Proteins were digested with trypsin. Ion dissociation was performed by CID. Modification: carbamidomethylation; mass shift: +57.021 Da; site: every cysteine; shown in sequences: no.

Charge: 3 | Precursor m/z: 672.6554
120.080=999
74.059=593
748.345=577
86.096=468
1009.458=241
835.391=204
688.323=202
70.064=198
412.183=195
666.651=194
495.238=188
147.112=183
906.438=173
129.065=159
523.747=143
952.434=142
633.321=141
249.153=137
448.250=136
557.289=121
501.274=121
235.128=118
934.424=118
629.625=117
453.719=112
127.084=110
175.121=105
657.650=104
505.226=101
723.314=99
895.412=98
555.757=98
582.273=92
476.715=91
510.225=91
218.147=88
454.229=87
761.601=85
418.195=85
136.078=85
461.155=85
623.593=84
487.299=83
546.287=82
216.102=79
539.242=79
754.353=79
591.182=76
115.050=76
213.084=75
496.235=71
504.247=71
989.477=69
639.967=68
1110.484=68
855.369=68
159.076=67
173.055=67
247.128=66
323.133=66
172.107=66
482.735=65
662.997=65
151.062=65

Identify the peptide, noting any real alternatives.
IPDGAAYFATGGFDSEQAAK (0.99)

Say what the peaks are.
70.064 (imm P), 74.059 (y1²⁺), 86.096 (imm L/I), 115.050 (internal-GG), 120.080 (imm F), 129.065 (internal-GA), 136.078 (imm Y), 147.112 (y1), 159.076 (internal-TG), 173.055 (internal-DG), 218.147 (y2), 412.183 (internal-PDGAA), 454.229 (b5), 476.715 (y9²⁺), 496.235 (y10-H2O²⁺), 505.226 (y10²⁺), 546.287 (y5), 555.757 (y11²⁺), 582.273 (y12-H2O²⁺), 633.321 (y6), 666.651 (precursor-H2O³⁺), 688.323 (b7), 748.345 (y7), 835.391 (b8), 895.412 (y8), 906.438 (b9), 934.424 (y9-H2O), 952.434 (y9), 989.477 (b10-H2O), 1009.458 (y10)